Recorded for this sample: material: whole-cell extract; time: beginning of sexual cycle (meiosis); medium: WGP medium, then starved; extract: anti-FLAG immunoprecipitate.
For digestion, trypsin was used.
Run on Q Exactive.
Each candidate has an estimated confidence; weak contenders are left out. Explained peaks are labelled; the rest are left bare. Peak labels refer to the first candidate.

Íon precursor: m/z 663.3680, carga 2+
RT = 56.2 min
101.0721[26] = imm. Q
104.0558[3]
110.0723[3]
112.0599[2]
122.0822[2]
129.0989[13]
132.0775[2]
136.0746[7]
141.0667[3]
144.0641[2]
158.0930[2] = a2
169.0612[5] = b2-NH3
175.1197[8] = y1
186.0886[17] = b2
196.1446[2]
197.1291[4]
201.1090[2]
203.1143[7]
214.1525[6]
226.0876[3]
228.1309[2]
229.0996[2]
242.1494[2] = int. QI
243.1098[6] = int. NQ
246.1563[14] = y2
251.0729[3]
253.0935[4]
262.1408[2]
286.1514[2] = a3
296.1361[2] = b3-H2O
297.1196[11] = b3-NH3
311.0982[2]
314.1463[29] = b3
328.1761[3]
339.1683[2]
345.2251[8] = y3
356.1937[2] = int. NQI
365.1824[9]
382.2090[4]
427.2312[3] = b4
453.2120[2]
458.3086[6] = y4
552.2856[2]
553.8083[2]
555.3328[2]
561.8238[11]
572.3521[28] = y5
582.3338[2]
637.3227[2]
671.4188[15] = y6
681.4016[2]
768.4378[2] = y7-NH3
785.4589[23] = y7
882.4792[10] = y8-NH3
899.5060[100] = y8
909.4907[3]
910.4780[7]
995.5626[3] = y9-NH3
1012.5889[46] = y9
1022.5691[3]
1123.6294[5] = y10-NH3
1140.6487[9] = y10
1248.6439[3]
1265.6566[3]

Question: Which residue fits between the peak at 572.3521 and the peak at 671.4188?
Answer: The two peaks differ by 99.0667; this matches valine (V), residue mass 99.0684.

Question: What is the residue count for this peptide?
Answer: 12 amino acid residues.

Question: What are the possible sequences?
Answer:
1) ANQINNVNLVAR (prob. 0.99)

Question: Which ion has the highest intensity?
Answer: Assignment for m/z 899.5060: y8, i.e. the last 8 residues (NNVNLVAR), charge 1+.